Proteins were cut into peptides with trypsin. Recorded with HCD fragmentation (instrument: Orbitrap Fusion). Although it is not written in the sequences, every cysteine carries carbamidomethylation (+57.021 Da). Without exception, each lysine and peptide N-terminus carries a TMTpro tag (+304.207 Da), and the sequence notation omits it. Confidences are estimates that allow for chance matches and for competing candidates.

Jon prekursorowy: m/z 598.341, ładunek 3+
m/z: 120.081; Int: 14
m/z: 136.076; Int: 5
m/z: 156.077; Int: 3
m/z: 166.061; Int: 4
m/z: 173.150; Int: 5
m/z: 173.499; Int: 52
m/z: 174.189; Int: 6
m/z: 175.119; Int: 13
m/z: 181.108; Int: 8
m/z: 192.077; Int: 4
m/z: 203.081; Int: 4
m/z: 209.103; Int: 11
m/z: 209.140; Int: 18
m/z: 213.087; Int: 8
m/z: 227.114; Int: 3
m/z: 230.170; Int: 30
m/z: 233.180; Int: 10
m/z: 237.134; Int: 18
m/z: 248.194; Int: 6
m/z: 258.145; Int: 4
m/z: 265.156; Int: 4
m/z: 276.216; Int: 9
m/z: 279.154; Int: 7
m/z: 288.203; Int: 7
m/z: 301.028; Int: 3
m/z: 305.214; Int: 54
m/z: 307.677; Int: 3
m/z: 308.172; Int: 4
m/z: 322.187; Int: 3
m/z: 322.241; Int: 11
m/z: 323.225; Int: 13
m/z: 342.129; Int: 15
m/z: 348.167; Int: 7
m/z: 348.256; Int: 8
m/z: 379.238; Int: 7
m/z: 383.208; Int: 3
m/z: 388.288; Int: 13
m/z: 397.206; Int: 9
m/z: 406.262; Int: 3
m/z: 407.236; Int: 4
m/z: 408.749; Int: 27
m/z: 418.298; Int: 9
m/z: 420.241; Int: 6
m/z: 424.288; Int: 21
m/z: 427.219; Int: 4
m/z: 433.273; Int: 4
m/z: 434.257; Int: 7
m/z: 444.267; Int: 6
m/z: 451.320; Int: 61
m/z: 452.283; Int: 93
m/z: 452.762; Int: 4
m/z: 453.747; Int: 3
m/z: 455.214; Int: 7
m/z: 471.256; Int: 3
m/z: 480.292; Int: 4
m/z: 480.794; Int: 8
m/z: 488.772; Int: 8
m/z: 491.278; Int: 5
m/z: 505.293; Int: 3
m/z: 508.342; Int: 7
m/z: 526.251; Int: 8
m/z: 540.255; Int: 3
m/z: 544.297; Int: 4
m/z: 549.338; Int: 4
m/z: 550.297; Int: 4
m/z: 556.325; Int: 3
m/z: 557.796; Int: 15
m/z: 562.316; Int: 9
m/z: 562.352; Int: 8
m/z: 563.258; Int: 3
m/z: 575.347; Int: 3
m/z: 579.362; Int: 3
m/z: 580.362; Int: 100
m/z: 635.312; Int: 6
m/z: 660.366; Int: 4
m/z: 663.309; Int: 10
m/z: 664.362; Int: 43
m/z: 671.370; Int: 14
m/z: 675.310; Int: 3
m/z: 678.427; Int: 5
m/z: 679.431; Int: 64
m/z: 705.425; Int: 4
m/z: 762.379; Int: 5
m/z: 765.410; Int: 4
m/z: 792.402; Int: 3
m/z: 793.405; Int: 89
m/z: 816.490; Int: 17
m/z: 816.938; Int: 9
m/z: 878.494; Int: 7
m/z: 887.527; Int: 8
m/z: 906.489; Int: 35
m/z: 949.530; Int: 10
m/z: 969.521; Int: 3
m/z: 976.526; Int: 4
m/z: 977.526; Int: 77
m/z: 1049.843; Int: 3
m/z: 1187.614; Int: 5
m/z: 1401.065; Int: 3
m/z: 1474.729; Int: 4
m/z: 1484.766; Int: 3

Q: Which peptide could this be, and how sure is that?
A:
#1 FPDELAHVEK [0.99]

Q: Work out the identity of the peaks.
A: 120.081 is Imm-F, 181.108 is internal AH-CO, 209.103 is internal AH, 209.140 is internal HV-CO, 213.087 is internal PD, 237.134 is internal HV, 305.214 is intact tag, 308.172 is internal AHV, 322.187 is internal LAH, 342.129 is internal PDE, 408.749 is y4++, 424.288 is a1, 444.267 is y5++, 451.320 is y1, 452.283 is b1, 455.214 is internal PDEL, 526.251 is internal PDELA, 549.338 is b2, 556.325 is y7-H2O++, 557.796 is b7++, 562.352 is y2-H2O, 580.362 is y2, 663.309 is internal PDELAH, 664.362 is b3, 671.370 is y9++, 679.431 is y3, 765.410 is a4, 793.405 is b4, 816.490 is y4, 878.494 is a5, 887.527 is y5, 906.489 is b5, 949.530 is a6, 977.526 is b6